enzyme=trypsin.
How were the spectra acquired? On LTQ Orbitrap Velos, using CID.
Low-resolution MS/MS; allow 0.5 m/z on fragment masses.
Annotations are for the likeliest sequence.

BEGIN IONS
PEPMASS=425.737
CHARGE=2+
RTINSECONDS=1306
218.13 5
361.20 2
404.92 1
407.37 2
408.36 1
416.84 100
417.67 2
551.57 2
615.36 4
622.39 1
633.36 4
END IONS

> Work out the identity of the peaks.
218.13 -> y2, 361.20 -> y6²⁺, 633.36 -> b5, 615.36 -> b5-H2O, 416.84 -> precursor-H2O²⁺

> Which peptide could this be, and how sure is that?
EFKVEAK
Estimated probability: 95%
Not ruled out: none